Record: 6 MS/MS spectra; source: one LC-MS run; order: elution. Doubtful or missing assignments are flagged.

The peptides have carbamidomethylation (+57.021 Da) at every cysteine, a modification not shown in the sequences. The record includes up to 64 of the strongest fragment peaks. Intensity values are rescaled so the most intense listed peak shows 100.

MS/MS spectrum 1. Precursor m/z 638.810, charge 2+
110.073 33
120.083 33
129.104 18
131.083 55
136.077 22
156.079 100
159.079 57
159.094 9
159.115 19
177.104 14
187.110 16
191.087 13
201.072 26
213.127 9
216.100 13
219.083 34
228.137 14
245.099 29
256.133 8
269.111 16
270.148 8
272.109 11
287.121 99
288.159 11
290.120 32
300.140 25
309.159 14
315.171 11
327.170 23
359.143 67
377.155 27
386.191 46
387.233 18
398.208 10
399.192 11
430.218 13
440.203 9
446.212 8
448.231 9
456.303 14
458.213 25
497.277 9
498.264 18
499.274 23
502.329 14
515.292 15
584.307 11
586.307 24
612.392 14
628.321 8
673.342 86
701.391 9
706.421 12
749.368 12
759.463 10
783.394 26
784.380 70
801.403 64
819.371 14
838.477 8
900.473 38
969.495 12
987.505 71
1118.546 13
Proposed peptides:
* SAMSVQSSLVMH, probability 99%
PTMs: none
Assigned peaks:
110.073 33 immonium H
120.083 33 ?
129.104 18 ?
131.083 55 a(2)
136.077 22 ?
156.079 100 y(1)
159.079 57 b(2)
159.094 9 ?
159.115 19 internal SV-CO
177.104 14 ?
187.110 16 internal SV
191.087 13 internal MS-CO
201.072 26 internal MS-H2O
213.127 9 ?
216.100 13 internal QS
219.083 34 internal MS
228.137 14 internal VQ
245.099 29 ?
256.133 8 ?
269.111 16 y(2)-H2O
270.148 8 internal SSL-H2O
272.109 11 b(3)-H2O
287.121 99 y(2)
288.159 11 internal SSL
290.120 32 b(3)
300.140 25 ?
309.159 14 ?
315.171 11 internal SVQ
327.170 23 ?
359.143 67 b(4)-H2O
377.155 27 b(4)
386.191 46 y(3)
387.233 18 ?
398.208 10 ?
399.192 11 ?
430.218 13 ?
440.203 9 ?
446.212 8 internal MSVQ
448.231 9 ?
456.303 14 ?
458.213 25 b(5)-H2O
497.277 9 ?
498.264 18 ?
499.274 23 y(4)
502.329 14 ?
515.292 15 ?
584.307 11 ?
586.307 24 y(5)
612.392 14 ?
628.321 8 ?
673.342 86 y(6)
701.391 9 ?
706.421 12 ?
749.368 12 ?
759.463 10 ?
783.394 26 y(7)-H2O
784.380 70 y(7)-NH3
801.403 64 y(7)
819.371 14 ?
838.477 8 ?
900.473 38 y(8)
969.495 12 y(9)-H2O
987.505 71 y(9)
1118.546 13 y(10)

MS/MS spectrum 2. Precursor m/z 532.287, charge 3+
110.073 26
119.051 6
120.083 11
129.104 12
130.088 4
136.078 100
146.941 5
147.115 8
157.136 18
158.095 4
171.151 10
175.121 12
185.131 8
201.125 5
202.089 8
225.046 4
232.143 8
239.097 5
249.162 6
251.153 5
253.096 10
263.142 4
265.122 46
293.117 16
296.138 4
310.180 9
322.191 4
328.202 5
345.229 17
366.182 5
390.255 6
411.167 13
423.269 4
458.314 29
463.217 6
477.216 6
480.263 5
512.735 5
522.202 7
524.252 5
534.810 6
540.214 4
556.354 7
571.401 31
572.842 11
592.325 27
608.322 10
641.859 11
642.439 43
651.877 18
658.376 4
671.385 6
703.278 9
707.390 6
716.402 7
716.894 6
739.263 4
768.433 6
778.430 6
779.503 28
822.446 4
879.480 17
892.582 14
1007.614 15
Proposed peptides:
* YEGTHDIHALILGR, probability 99%
PTMs: none
Assigned peaks:
110.073 26 immonium H
119.051 6 ?
120.083 11 ?
129.104 12 ?
130.088 4 ?
136.078 100 immonium Y
146.941 5 ?
147.115 8 ?
157.136 18 internal AL-CO
158.095 4 y(1)-NH3
171.151 10 ?
175.121 12 y(1)
185.131 8 internal AL
201.125 5 ?
202.089 8 ?
225.046 4 ?
232.143 8 y(2)
239.097 5 ?
249.162 6 ?
251.153 5 internal IH
253.096 10 internal HD
263.142 4 ?
265.122 46 a(2)
293.117 16 b(2)
296.138 4 internal GTH
310.180 9 ?
322.191 4 internal IHA
328.202 5 y(3)-NH3
345.229 17 y(3)
366.182 5 internal HDI
390.255 6 y(7)++
411.167 13 internal GTHD
423.269 4 ?
458.314 29 y(4)
463.217 6 ?
477.216 6 b(8)++
480.263 5 ?
512.735 5 b(9)++
522.202 7 ?
524.252 5 ?
534.810 6 ?
540.214 4 ?
556.354 7 ?
571.401 31 y(5)
572.842 11 y(10)++
592.325 27 ?
608.322 10 ?
641.859 11 ?
642.439 43 y(6)
651.877 18 y(12)++
658.376 4 ?
671.385 6 ?
703.278 9 b(6)
707.390 6 y(13)-H2O++
716.402 7 y(13)++
716.894 6 ?
739.263 4 ?
768.433 6 ?
778.430 6 ?
779.503 28 y(7)
822.446 4 ?
879.480 17 ?
892.582 14 y(8)
1007.614 15 y(9)

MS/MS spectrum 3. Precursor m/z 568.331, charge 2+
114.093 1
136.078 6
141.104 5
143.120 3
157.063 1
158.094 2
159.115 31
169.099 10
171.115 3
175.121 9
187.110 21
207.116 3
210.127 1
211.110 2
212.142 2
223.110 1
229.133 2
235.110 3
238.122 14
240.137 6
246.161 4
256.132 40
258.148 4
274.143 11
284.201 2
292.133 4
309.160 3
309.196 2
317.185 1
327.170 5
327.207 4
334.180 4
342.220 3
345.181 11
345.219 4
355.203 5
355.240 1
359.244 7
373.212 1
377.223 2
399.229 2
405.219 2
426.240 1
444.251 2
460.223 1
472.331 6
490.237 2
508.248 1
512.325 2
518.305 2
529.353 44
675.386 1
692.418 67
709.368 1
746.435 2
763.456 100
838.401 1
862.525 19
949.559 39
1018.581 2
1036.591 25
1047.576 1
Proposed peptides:
* VSSVAYGLLAR, probability 99%
PTMs: none
Assigned peaks:
114.093 1 ?
136.078 6 immonium Y
141.104 5 ?
143.120 3 internal VA-CO
157.063 1 ?
158.094 2 y(1)-NH3
159.115 31 a(2)
169.099 10 b(2)-H2O
171.115 3 internal VA
175.121 9 y(1)
187.110 21 b(2)
207.116 3 internal AY-CO
210.127 1 ?
211.110 2 ?
212.142 2 ?
223.110 1 ?
229.133 2 y(2)-NH3
235.110 3 internal AY
238.122 14 ?
240.137 6 internal SVA-H2O
246.161 4 y(2)
256.132 40 b(3)-H2O
258.148 4 internal SVA
274.143 11 b(3)
284.201 2 internal GLL
292.133 4 internal AYG
309.160 3 ?
309.196 2 ?
317.185 1 ?
327.170 5 ?
327.207 4 ?
334.180 4 internal VAY
342.220 3 y(3)-NH3
345.181 11 internal SSVA
345.219 4 a(4)
355.203 5 b(4)-H2O
355.240 1 internal GLLA
359.244 7 y(3)
373.212 1 b(4)
377.223 2 ?
399.229 2 ?
405.219 2 internal AYGL
426.240 1 b(5)-H2O
444.251 2 b(5)
460.223 1 ?
472.331 6 y(4)
490.237 2 ?
508.248 1 ?
512.325 2 y(5)-NH3
518.305 2 ?
529.353 44 y(5)
675.386 1 y(6)-NH3
692.418 67 y(6)
709.368 1 ?
746.435 2 y(7)-NH3
763.456 100 y(7)
838.401 1 ?
862.525 19 y(8)
949.559 39 y(9)
1018.581 2 y(10)-H2O
1036.591 25 y(10)
1047.576 1 ?

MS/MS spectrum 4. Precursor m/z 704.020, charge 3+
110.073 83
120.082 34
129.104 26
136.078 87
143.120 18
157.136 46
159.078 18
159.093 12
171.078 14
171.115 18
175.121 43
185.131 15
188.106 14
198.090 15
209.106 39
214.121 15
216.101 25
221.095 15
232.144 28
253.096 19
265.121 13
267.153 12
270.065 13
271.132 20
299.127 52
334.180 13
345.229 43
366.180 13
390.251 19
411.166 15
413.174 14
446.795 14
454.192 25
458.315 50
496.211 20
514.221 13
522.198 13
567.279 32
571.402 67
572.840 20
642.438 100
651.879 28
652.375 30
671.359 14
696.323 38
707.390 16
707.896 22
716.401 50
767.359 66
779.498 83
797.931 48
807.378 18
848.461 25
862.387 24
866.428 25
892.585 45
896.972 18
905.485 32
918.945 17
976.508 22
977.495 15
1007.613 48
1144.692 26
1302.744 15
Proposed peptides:
* EAVNTYEGTHDIHALILGR as its M+1 isotope, probability 60%
* EAVN(+0.98)TYEGTHDIHALILGR, probability 30%
The extra dalton could be deamidation or an isotope peak.
Assigned peaks for the leading candidate:
110.073 83 immonium H
120.082 34 ?
129.104 26 ?
136.078 87 immonium Y
143.120 18 internal AV-CO
157.136 46 internal AL-CO
159.078 18 internal GT
159.093 12 ?
171.078 14 ?
171.115 18 internal AV
175.121 43 y(1)
185.131 15 internal AL
188.106 14 internal NT-CO
198.090 15 internal NT-H2O
209.106 39 internal HA
214.121 15 internal VN
216.101 25 internal NT
221.095 15 ?
232.144 28 y(2)
253.096 19 internal HD
265.121 13 internal TY
267.153 12 ?
270.065 13 ?
271.132 20 ?
299.127 52 ?
334.180 13 ?
345.229 43 y(3)
366.180 13 internal HDI
390.251 19 y(7)++
411.166 15 internal GTHD
413.174 14 ?
446.795 14 y(8)++
454.192 25 ?
458.315 50 y(4)
496.211 20 ?
514.221 13 ?
522.198 13 ?
567.279 32 ?
571.402 67 y(5)
572.840 20 y(10)++
642.438 100 y(6)
651.879 28 y(12)++
652.375 30 y(12)++ isotope
671.359 14 ?
696.323 38 ?
707.390 16 y(13)-H2O++
707.896 22 y(13)-H2O++ isotope
716.401 50 y(13)++
767.359 66 ?
779.498 83 y(7)
797.931 48 y(14)++
807.378 18 ?
848.461 25 y(15)++
862.387 24 ?
866.428 25 ?
892.585 45 y(8)
896.972 18 y(16)-NH3++
905.485 32 y(16)++
918.945 17 ?
976.508 22 ?
977.495 15 ?
1007.613 48 y(9)
1144.692 26 ?
1302.744 15 y(12)

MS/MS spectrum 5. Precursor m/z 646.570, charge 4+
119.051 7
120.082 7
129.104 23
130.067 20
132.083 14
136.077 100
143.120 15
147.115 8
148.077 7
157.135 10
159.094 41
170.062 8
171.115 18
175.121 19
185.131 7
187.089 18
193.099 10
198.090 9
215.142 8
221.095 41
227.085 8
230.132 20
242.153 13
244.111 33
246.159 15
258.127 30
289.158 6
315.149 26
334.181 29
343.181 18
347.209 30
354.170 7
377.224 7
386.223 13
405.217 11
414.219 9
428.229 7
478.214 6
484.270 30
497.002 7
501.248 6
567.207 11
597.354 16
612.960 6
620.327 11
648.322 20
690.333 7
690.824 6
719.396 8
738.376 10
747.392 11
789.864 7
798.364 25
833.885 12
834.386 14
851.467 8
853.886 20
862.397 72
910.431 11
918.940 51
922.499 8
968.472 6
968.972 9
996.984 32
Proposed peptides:
* YGIAWGVLGASEFCLHTARQYAL, probability 90%
PTMs: only the fixed ones
Assigned peaks:
119.051 7 ?
120.082 7 immonium F
129.104 23 ?
130.067 20 ?
132.083 14 ?
136.077 100 immonium Y
143.120 15 ?
147.115 8 ?
148.077 7 ?
157.135 10 ?
159.094 41 immonium W
170.062 8 ?
171.115 18 ?
175.121 19 ?
185.131 7 y(2)-H2O
187.089 18 ?
193.099 10 a(2)
198.090 9 ?
215.142 8 ?
221.095 41 b(2)
227.085 8 ?
230.132 20 ?
242.153 13 internal GIA
244.111 33 ?
246.159 15 ?
258.127 30 ?
289.158 6 ?
315.149 26 internal AWG
334.181 29 b(3)
343.181 18 internal WGV
347.209 30 ?
354.170 7 ?
377.224 7 a(4)
386.223 13 ?
405.217 11 b(4)
414.219 9 internal AWGV
428.229 7 ?
478.214 6 ?
484.270 30 ?
497.002 7 ?
501.248 6 ?
567.207 11 ?
597.354 16 ?
612.960 6 ?
620.327 11 a(6)
648.322 20 b(6)
690.333 7 ?
690.824 6 ?
719.396 8 a(7)
738.376 10 ?
747.392 11 b(7)
789.864 7 ?
798.364 25 ?
833.885 12 ?
834.386 14 ?
851.467 8 ?
853.886 20 ?
862.397 72 ?
910.431 11 ?
918.940 51 ?
922.499 8 ?
968.472 6 ?
968.972 9 ?
996.984 32 ?

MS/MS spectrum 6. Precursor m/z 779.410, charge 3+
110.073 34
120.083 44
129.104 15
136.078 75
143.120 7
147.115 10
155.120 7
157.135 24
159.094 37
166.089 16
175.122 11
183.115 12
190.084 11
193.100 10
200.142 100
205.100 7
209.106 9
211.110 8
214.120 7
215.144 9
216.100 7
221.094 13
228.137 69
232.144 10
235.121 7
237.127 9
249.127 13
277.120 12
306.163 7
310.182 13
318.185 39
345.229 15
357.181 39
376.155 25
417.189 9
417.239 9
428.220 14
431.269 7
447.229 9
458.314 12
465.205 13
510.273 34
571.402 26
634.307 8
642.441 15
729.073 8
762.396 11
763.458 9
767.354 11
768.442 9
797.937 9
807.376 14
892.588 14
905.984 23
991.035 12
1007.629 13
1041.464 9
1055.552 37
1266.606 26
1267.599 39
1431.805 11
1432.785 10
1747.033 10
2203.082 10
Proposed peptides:
* NLEAVNTYEGTHDIHALILGR, probability 99%
PTMs: none
Assigned peaks:
110.073 34 immonium H
120.083 44 ?
129.104 15 ?
136.078 75 immonium Y
143.120 7 ?
147.115 10 ?
155.120 7 ?
157.135 24 ?
159.094 37 ?
166.089 16 ?
175.122 11 y(1)
183.115 12 ?
190.084 11 ?
193.100 10 ?
200.142 100 a(2)
205.100 7 ?
209.106 9 ?
211.110 8 b(2)-NH3
214.120 7 ?
215.144 9 ?
216.100 7 ?
221.094 13 ?
228.137 69 b(2)
232.144 10 y(2)
235.121 7 ?
237.127 9 ?
249.127 13 ?
277.120 12 ?
306.163 7 ?
310.182 13 ?
318.185 39 ?
345.229 15 y(3)
357.181 39 b(3)
376.155 25 ?
417.189 9 ?
417.239 9 ?
428.220 14 b(4)
431.269 7 ?
447.229 9 ?
458.314 12 y(4)
465.205 13 ?
510.273 34 ?
571.402 26 y(5)
634.307 8 ?
642.441 15 y(6)
729.073 8 ?
762.396 11 ?
763.458 9 ?
767.354 11 ?
768.442 9 ?
797.937 9 y(14)++
807.376 14 ?
892.588 14 y(8)
905.984 23 ?
991.035 12 ?
1007.629 13 y(9)
1041.464 9 ?
1055.552 37 ?
1266.606 26 ?
1267.599 39 ?
1431.805 11 y(13)
1432.785 10 ?
1747.033 10 ?
2203.082 10 ?

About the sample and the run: Sample organism: Homo sapiens. MS2 fragmentation method: HCD.